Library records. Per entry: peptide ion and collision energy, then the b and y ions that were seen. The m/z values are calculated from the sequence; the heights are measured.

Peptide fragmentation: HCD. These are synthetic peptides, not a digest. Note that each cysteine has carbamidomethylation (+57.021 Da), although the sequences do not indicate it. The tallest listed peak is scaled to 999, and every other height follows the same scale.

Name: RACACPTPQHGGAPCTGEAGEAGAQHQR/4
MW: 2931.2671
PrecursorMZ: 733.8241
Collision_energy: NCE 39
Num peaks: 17
175.119 369 y1
303.178 336 y2
348.680 357 y6(2+)
384.199 309 y7(2+)
440.236 259 y3
512.750 327 y10(2+)
618.772 281 b11(2+)
619.244 520 b5
639.332 263 y5
682.801 940 b13(2+)
696.354 997 y6
767.391 930 y7
817.344 388 b7
896.433 376 y8
953.455 999 y9
1024.492 642 y10
1042.456 283 b9

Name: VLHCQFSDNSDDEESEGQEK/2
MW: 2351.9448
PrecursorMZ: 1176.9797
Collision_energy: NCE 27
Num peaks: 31
276.155 73 y2
350.219 297 b3
461.235 204 y4
510.249 108 b4
590.278 66 y5
638.308 132 b5
677.310 157 y6
785.376 187 b6
806.353 89 y7
872.408 76 b7
935.395 138 y8
987.435 144 b8
1050.422 121 y9
1070.903 999 y18(2+)
1101.478 71 b9
1103.927 57 b19(2+)
1127.445 129 y19(2+)
1165.449 60 y10
1188.510 55 b10
1252.481 87 y11
1303.537 91 b11
1366.524 165 y12
1418.564 71 b12
1481.551 67 y13
1547.607 89 b13
1568.583 183 y14
1676.649 84 b14
1715.651 111 y15
1763.681 26 b15
1843.710 35 y16
1892.724 47 b16

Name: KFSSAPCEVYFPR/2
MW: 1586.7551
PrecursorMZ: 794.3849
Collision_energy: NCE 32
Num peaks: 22
175.119 34 y1
272.172 104 y2
276.171 117 b2
363.203 54 b3
419.240 56 y3
450.235 22 b4
521.272 133 b5
534.253 82 y8(2+)
569.771 16 y9(2+)
582.303 66 y4
618.325 10 b6
681.372 79 y5
810.414 37 y6
907.398 12 b8
970.445 65 y7
1006.466 13 b9
1067.498 999 y8
1138.535 154 y9
1225.567 192 y10
1312.599 519 y11
1316.598 14 b11
1459.667 241 y12

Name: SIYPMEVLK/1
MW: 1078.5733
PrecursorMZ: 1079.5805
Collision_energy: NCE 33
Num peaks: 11
147.113 103 y1
201.123 108 b2
260.197 181 y2
359.265 158 y3
364.187 138 b3
488.308 219 y4
592.280 125 b5
716.401 999 y6
721.323 124 b6
820.391 110 b7
879.464 258 y7

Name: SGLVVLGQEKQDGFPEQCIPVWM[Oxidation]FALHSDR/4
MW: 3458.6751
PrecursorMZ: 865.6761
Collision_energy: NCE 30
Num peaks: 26
145.061 30 b2
175.119 253 y1
258.145 999 b3
290.146 55 y2
357.213 846 b4
377.178 217 y3
456.282 479 b5
514.237 254 y4
569.366 179 b6
589.774 65 y9(2+)
627.321 210 y5
627.838 63 b12(2+)
656.349 236 b13(2+)
667.982 512 y16(3+)
687.835 734 y11(2+)
698.358 225 y6
729.883 75 b14(2+)
744.377 156 y12(2+)
824.392 211 y13(2+)
845.426 365 y7
992.462 146 y8
1001.469 380 y16(2+)
1178.541 200 y9
1311.690 352 b13
1374.662 590 y11
1458.759 217 b14

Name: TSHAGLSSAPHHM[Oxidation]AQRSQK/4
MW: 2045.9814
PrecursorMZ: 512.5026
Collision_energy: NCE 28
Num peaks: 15
189.087 123 b2
326.146 332 b3
397.183 158 b4
412.540 428 y10(3+)
494.241 215 y13(3+)
501.251 155 y8(2+)
550.943 355 y15(3+)
574.622 273 y16(3+)
618.307 999 y10(2+)
620.308 539 y17(3+)
653.825 140 y11(2+)
654.321 159 b7
697.341 245 y12(2+)
740.857 376 y13(2+)
741.353 544 b8

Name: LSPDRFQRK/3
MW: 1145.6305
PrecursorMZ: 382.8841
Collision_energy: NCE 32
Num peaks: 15
147.113 22 y1
201.123 156 b2
289.674 3 y4(2+)
303.214 11 y2
367.725 266 y5(2+)
413.203 2 b4
422.719 2 b7(2+)
425.238 210 y6(2+)
431.272 19 y3
473.764 999 y7(2+)
500.770 10 b8(2+)
517.281 477 y8(2+)
578.341 49 y4
734.442 1 y5
849.469 2 y6